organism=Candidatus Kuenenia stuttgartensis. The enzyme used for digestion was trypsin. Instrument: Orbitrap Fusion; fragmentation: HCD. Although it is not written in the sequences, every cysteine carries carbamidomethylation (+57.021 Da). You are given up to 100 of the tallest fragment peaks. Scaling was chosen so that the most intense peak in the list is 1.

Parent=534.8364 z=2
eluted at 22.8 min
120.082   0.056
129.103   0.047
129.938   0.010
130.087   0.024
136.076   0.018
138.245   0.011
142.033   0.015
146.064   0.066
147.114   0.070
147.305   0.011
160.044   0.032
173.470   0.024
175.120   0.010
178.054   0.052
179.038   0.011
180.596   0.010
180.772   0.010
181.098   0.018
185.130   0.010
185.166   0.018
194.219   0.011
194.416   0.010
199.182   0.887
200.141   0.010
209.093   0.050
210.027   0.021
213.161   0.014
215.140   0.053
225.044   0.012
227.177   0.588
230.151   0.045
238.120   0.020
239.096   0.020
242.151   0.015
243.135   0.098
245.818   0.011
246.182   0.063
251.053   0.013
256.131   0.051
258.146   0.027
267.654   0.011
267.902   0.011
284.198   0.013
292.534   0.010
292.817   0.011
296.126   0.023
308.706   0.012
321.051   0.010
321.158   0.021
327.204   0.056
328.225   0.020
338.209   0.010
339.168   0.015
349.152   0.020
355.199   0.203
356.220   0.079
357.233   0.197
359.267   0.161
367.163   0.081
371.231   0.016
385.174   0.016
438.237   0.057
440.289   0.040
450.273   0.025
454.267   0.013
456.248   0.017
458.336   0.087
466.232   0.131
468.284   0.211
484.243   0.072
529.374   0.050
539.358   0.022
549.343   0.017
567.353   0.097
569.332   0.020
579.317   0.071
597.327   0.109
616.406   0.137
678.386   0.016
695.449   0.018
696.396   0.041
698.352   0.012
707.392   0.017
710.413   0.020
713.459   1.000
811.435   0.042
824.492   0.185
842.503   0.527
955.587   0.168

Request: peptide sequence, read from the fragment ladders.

From precursor m/z 534.8364 and charge 2+, the neutral mass comes to 1067.658 Da.

Here is the y series, read from the C-terminus and starting from water plus a proton (19.018):
y1 147.114: +128.096 = K
y2 246.182: +99.068 = V
y3 359.267: +113.085 = L/I
y4 458.336: +99.069 = V
y5 529.374: +71.038 = A
y6 616.406: +87.032 = S
y7 713.459: +97.053 = P
y8 842.503: +129.044 = E
y9 955.587: +113.084 = L/I
Beyond the last y ion, up to the whole peptide (MH+): 113.08 = L/I

b series read N-terminus first; origin at a proton (1.007):
b2 227.177: +226.170 = possibly L/I + L/I
b3 356.220: +129.043 = E
b ion 710.413: +354.193 = unidentified residues
Subtracting water and the last b ion from MH+: 340.24 = unidentified residues

Calculated mass 1067.659 Da; matched peptide ILEPSAVIVK. The steps do not tell L from I, so the letters chosen there are not shown by the ladders.

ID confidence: high, 99%
Labelled peaks: 713.46: y7+, 199.18: a2+, 227.18: b2+, 842.50: y8+, 468.28: int PSAVI, 355.20: int PSAV, 357.23: y7++, 824.49: y8-H2O+, 955.59: y9+, 359.27: y3+, 616.41: y6+, 243.14: int LE, 567.35: int PSAVIV, 458.34: y4+, 356.22: b3+, 147.11: y1+, 246.18: y2+, 215.14: int LE-CO, 256.13: int PSA, 529.37: y5+, 129.10: y1-H2O+, 258.15: int SAV, 130.09: y1-NH3+, 710.41: b7+, 238.12: int PSA-H2O, 328.23: a3+, 695.45: y7-H2O+, 185.17: int VI-CO, 385.17: int EPSA, 371.23: int SAVI, 213.16: int VI, 284.20: int AVI, 308.71: y6++, 338.21: b3-H2O+